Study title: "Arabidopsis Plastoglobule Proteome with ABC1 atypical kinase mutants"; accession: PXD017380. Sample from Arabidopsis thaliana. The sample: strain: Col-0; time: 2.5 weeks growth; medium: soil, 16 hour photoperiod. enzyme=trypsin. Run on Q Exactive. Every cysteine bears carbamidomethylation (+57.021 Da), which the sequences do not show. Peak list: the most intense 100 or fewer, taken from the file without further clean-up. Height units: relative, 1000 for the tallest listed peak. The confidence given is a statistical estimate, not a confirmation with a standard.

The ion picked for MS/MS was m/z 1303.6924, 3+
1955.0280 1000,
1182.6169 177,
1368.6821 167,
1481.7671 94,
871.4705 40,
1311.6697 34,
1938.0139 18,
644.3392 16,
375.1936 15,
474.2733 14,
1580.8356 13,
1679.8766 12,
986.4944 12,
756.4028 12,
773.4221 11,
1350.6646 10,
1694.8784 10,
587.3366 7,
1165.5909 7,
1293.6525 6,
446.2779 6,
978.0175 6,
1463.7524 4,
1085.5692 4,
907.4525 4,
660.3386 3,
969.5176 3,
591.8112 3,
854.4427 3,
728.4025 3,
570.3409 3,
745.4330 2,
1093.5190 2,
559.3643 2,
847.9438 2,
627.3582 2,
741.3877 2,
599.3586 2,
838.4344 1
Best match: TSFLYMGRLLEGFGVGIISYTVPVYIAEIAPQTM(ox)R
Est. probability: 0.55
Peak annotations:
- 591.8112: b10^2
- 978.0175: b18^2
- 1165.5909: b10-NH3
- 1182.6169: b10
- 1293.6525: b11-H2O
- 1311.6697: b11
- 1350.6646: b12-H2O
- 1368.6821: b12
- 1679.8766: b31^2
- 1938.0139: b18-NH3
- 1955.0280: b18